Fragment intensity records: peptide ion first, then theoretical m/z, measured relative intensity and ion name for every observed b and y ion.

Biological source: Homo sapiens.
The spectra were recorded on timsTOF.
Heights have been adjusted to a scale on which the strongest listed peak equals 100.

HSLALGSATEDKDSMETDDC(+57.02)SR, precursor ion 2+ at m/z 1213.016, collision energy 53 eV
Masse 409.219 Int. 10 b4+
Masse 422.182 Int. 59 y3+
Masse 522.303 Int. 32 b5+
Masse 537.209 Int. 100 y4+
Masse 666.357 Int. 78 b7+
Masse 753.283 Int. 57 y6+

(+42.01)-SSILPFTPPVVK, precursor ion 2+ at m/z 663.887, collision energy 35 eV
Masse 330.166 Int. 55 b3+
Masse 442.302 Int. 7 y4+
Masse 443.250 Int. 17 b4+
Masse 539.355 Int. 100 y5+
Masse 640.403 Int. 21 y6+
Masse 787.471 Int. 22 y7+
Masse 884.524 Int. 56 y8+
Masse 997.608 Int. 25 y9+

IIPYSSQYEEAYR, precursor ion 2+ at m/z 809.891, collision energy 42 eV
Masse 409.219 Int. 72 y3+
Masse 538.262 Int. 100 y4+
Masse 667.305 Int. 45 y5+
Masse 830.368 Int. 26 y6+
Masse 952.477 Int. 46 b8+
Masse 958.427 Int. 75 y7+
Masse 1132.491 Int. 51 y9+
Masse 1295.554 Int. 36 y10+

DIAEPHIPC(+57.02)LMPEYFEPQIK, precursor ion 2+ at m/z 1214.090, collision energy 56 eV
Masse 300.155 Int. 87 b3+
Masse 429.198 Int. 48 b4+
Masse 485.308 Int. 100 y4+
Masse 526.251 Int. 49 b5+
Masse 663.310 Int. 25 b6+
Masse 761.419 Int. 84 y6+
Masse 776.394 Int. 59 b7+
Masse 1053.525 Int. 39 y8+
Masse 1281.618 Int. 20 y10+